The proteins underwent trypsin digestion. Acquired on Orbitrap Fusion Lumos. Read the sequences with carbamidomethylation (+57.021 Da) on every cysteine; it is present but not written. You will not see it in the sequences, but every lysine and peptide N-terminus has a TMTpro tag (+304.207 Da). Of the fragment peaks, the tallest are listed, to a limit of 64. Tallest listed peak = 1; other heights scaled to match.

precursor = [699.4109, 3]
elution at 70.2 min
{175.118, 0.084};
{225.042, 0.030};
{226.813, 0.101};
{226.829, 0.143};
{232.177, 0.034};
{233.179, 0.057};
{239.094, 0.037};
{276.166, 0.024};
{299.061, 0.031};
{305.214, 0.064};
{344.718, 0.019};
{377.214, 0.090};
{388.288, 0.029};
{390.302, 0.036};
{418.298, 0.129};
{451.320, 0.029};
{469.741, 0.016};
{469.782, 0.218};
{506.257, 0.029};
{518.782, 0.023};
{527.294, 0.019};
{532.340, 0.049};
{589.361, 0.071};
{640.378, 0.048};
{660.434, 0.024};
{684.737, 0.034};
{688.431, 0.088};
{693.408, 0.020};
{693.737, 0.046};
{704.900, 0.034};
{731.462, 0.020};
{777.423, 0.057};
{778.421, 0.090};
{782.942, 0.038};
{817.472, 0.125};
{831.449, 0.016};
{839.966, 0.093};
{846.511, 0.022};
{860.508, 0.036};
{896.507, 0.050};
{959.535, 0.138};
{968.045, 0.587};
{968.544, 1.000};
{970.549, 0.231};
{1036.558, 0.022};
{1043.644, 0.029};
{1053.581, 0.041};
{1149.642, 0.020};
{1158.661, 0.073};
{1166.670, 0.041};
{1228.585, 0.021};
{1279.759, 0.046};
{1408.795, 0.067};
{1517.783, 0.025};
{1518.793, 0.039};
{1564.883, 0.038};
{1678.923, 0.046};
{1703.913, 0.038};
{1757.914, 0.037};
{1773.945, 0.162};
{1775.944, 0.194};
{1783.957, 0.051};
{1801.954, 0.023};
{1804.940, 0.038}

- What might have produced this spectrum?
  LNGVELLDKETTR (very strong)

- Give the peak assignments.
  469.78,y5++
418.30,b1
817.47,b5
839.97,y12++
778.42,DKET internal
377.21,y3
688.43,b4
175.12,y1
1158.66,b8
589.36,b3
1408.80,y9
305.21,cleaved tag
532.34,b2
640.38,y8++
1678.92,y12
693.74,p-NH3+++
1279.76,y8
1166.67,y7
1053.58,y6
782.94,y11++
1564.88,y11
390.30,a1
860.51,b10++
704.90,y9++
506.26,y4
1043.64,b7
276.17,y2
660.43,a4
518.78,y6-NH3++
1036.56,y6-NH3
693.41,p-H2O+++
1149.64,y7-NH3
527.29,y6++
831.45,y12-NH3++